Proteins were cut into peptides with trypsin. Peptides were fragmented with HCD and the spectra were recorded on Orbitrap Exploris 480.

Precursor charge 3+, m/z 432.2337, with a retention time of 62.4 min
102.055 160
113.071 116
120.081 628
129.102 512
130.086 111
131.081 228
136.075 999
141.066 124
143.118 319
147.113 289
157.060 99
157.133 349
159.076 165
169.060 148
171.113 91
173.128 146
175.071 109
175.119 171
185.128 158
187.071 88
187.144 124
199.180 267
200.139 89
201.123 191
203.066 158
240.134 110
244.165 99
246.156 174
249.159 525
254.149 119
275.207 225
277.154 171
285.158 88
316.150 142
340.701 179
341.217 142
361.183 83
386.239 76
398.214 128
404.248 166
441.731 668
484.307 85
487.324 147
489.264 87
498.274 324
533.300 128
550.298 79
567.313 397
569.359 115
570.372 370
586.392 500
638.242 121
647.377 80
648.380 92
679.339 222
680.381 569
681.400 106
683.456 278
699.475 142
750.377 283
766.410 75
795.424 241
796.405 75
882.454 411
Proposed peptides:
- EGLLSDLYEKK - 99%
Mods: none; Formula: C58H95N13O20; Theoretical neutral mass: 1293.6816 Da; Precursor mass error: -1.8 ppm; Neutral mass: 1293.679 Da; Residues whose order the peaks leave open: E1-G2
Annotation:
mz,ion
102.055,a1
129.102,y1-H2O
130.086,y1-NH3
136.075,immonium Y
147.113,y1
159.076,a2
169.060,b2-H2O
187.071,b2
275.207,y2
316.150,internal LSD
340.701,y5^2+
386.239,y3-H2O
398.214,y6^2+
404.248,y3
441.731,y7^2+
489.264,y8-H2O^2+
498.274,y8^2+
567.313,y4
795.424,y6
882.454,y7